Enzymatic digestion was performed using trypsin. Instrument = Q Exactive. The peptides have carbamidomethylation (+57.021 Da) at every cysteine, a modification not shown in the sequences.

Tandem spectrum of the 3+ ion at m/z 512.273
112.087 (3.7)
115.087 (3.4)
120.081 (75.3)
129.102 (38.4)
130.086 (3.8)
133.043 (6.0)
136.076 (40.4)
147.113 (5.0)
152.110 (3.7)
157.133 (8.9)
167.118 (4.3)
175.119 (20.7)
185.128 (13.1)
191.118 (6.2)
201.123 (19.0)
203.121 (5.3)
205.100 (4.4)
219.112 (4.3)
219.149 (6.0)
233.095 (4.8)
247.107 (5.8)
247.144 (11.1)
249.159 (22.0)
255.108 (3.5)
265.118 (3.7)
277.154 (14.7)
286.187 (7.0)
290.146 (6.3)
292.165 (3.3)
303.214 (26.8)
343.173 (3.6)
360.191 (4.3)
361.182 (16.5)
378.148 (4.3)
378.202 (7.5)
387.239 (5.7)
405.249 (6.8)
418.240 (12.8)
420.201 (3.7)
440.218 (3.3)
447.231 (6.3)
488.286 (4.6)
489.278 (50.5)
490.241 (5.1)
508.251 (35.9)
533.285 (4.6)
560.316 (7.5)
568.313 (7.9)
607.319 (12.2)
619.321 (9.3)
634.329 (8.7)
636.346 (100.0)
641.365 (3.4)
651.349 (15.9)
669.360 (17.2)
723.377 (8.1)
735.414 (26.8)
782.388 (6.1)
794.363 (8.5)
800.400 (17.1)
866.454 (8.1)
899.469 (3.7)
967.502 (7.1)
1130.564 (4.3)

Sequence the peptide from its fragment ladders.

Converting the precursor at m/z 512.273 (3+) to neutral mass gives 1533.797 Da.

Here is the y series, read from the C-terminus and starting from water plus a proton (19.018):
y1 147.113: +128.095 = K
y2 303.214: +156.101 = R
y3 418.240: +115.026 = D
y4 489.278: +71.038 = A
y5 636.346: +147.068 = F
y6 735.414: +99.068 = V
y7 866.454: +131.040 = M
y8 967.502: +101.048 = T
y9 1130.564: +163.062 = Y
MH+ minus the last y ion: 404.24 = an open gap

b ladder from the N-terminus, baseline proton = 1.007:
b2 292.165: +291.158 = perhaps K + Y (order unknown)
b3 405.249: +113.084 = L/I
b4 568.313: +163.064 = Y
b5 669.360: +101.047 = T
b6 800.400: +131.040 = M
b7 899.469: +99.069 = V

From these steps alone: <291.158>LYTMVFADRK. I and L are not distinguished.

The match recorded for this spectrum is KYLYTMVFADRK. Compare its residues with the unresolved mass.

Gap 291.158 -> KY (291.158)
The peptide's calculated mass is 1533.801 Da.

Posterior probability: 99%
Ions assigned:
636.346: y5
120.081: imm F
489.278: y4
136.076: imm Y
129.102: y1-H2O
735.414: y6
303.214: y2
249.159: int(YL-CO)
669.360: b5
800.400: b6
651.349: b5-H2O
277.154: int(YL)
418.240: y3
247.144: int(VF)
619.321: y5-NH3
866.454: y7
568.313: b4
378.202: int(LYT)
967.502: y8
286.187: y2-NH3
405.249: b3
191.118: int(FA-CO)
782.388: b6-H2O
219.149: int(VF-CO)
247.107: int(YT-H2O)
387.239: b3-H2O
490.241: int(FADR)
147.113: y1
233.095: int(TM)
205.100: int(TM-CO)
360.191: int(LYT-H2O)
1130.564: y9
219.112: int(FA)
130.086: y1-NH3
899.469: b7
265.118: int(YT)
112.087: imm R-NH3
152.110: y2++
343.173: int(ADR)
641.365: a5
292.165: b2
440.218: int(YLY)
Looks chimeric with: DICTIMNR (2+), giving y1 175.119, y3 420.201, y4 533.285, y5 634.329, y6 794.363